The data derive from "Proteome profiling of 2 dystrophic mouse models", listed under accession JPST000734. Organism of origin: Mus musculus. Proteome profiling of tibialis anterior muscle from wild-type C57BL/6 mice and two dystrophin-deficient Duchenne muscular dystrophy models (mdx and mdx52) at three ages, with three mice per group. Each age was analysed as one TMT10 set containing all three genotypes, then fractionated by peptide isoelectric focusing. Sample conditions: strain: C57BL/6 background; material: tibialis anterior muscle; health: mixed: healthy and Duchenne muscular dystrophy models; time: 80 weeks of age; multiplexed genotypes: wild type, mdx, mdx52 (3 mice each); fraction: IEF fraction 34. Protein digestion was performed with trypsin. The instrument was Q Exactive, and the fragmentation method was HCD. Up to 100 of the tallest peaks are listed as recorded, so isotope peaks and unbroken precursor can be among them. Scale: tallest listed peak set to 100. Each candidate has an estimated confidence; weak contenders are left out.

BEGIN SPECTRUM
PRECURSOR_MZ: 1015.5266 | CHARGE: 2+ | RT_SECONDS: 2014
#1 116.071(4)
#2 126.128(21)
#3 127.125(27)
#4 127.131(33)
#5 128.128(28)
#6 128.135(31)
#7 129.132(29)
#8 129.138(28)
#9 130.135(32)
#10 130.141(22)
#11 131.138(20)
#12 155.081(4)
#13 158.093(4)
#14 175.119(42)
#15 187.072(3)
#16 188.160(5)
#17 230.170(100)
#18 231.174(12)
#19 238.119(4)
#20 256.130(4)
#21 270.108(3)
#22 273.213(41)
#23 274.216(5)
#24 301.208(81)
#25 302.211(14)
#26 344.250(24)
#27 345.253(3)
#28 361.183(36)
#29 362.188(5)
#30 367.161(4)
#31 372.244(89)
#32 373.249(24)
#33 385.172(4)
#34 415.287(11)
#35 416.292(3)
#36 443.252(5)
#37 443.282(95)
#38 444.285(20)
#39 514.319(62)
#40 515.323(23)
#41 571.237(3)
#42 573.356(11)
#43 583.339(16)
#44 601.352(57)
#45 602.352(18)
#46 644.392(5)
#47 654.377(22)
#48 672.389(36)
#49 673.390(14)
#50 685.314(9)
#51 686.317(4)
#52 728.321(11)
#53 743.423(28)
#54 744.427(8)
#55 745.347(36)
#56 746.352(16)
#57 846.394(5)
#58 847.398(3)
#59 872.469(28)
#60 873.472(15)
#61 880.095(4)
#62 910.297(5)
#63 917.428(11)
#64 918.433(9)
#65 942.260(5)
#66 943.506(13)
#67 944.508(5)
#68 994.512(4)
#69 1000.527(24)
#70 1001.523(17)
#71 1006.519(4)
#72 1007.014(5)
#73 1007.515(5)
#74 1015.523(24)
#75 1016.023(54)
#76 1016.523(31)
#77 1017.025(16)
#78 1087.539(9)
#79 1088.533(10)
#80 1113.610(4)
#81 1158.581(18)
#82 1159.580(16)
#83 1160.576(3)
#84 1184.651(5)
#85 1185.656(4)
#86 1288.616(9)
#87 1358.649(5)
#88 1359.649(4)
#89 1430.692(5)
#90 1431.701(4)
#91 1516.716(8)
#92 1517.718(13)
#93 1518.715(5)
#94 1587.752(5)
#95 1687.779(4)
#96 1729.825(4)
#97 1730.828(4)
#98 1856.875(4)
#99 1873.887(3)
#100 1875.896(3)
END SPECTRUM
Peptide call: [TMT6plex]-AAAASAAEAGIATPGTEGER
How sure: near certain, 99%
PTMs: a TMT 6/10/11-plex tag on the N-terminus
Calculated mass: 2029.0279 Da
Error: +5.3 ppm
Intensity explained: 95%
Cleavages seen: 15 of 19
Neutral mass: 2029.039 Da
Peak assignments:
126.13 → reporter
127.13 → reporter
127.13 → reporter
128.13 → reporter
128.14 → reporter
129.13 → reporter
129.14 → reporter
130.14 → reporter
130.14 → reporter
131.14 → reporter
155.08 → int(PG)
158.09 → y(1)-NH3
175.12 → y(1)
187.07 → int(EG)
230.17 → cleaved tag
231.17 → cleaved tag M+1
238.12 → int(TPG-H2O)
256.13 → int(TPG)
273.21 → a(1)
274.22 → a(1) M+1
301.21 → b(1)
302.21 → b(1) M+1
344.25 → a(2)
345.25 → a(2) M+1
361.18 → y(3)
362.19 → y(3) M+1
372.24 → b(2)
373.25 → b(2) M+1
385.17 → int(PGTE)
415.29 → a(3)
416.29 → a(3) M+1
443.28 → b(3)
444.29 → b(3) M+1
514.32 → b(4)
515.32 → b(4) M+1
571.24 → int(PGTEGE)
573.36 → a(5)
583.34 → b(5)-H2O
601.35 → b(5)
602.35 → b(5) M+1
644.39 → a(6)
654.38 → b(6)-H2O
672.39 → b(6)
673.39 → b(6) M+1
728.32 → y(7)-NH3
743.42 → b(7)
744.43 → b(7) M+1
745.35 → y(7)
746.35 → y(7) M+1
846.39 → y(8)
847.40 → y(8) M+1
872.47 → b(8)
873.47 → b(8) M+1
917.43 → y(9)
918.43 → y(9) M+1
943.51 → b(9)
944.51 → b(9) M+1
1000.53 → b(10)
1001.52 → b(10) M+1
1006.52 → precursor-H2O++
1007.01 → precursor-H2O++ M+1
1007.52 → precursor-H2O++ M+2
1015.52 → precursor++
1016.02 → precursor++ M+1
1016.52 → precursor++ M+2
1017.03 → precursor++ M+3
1087.54 → y(11)
1088.53 → y(11) M+1
1113.61 → b(11)
1158.58 → y(12)
1159.58 → y(12) M+1
1160.58 → y(12) M+2
1184.65 → b(12)
1185.66 → b(12) M+1
1358.65 → y(14)
1359.65 → y(14) M+1
1516.72 → y(16)
1517.72 → y(16) M+1
1518.72 → y(16) M+2
1587.75 → y(17)
1729.83 → y(19)
1730.83 → y(19) M+1